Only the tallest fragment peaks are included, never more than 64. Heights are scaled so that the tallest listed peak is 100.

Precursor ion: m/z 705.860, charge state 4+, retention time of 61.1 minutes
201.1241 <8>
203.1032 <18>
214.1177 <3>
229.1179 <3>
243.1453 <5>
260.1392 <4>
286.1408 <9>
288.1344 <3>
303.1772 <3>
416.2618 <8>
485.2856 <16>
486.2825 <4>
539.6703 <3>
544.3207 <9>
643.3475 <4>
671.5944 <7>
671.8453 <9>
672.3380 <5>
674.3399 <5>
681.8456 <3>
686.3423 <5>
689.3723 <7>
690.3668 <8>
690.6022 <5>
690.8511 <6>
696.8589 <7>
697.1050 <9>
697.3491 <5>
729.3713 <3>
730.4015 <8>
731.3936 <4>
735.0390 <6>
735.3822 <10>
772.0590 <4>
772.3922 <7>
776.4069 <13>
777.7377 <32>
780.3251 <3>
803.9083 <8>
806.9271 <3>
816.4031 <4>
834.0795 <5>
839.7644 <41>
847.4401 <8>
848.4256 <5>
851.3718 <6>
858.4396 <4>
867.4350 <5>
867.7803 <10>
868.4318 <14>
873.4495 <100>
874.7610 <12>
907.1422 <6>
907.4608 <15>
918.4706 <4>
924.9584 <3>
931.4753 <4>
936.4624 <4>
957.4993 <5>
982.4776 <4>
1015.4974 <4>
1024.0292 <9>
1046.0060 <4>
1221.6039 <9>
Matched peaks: 303.1772 is y2 +QR; 416.2618 is y3 +L; 544.3207 is y4 +Q; 730.4015 is y5 +W; 803.9083 is y12 2+; 868.4318 is y13 2+ +E; 1024.0292 is y16 2+ +PTL; 777.7377 is y18 3+ +QR; 839.7644 is y19 3+ +W; 873.4495 is y20 3+ +T; 203.1032 is b2 +TT; 286.1408 is b3-H2O; 260.1392 is int(TW-CO); 288.1344 is int(TW)
Likeliest peptide: TTTWQRPTLESVRNYEQWQLQR
Certainty: 0.99
Backbone bonds with an ion: 10 of 21
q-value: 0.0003
Source protein: E3 ubiquitin-protein ligase Itchy homolog (ITCH, Q96J02)
Protein positions: 383-404
Residues whose order the peaks leave open: Q5-R6, P7-L9, S11-Q17, Q21-R22

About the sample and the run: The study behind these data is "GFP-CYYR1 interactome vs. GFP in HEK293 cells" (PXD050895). organism=Homo sapiens. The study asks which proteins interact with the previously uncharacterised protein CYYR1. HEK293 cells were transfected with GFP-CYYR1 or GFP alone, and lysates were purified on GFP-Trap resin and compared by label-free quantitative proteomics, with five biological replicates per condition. Protease for the digest: trypsin. Tandem mass spectra were obtained on Q Exactive HF-X by means of HCD fragmentation.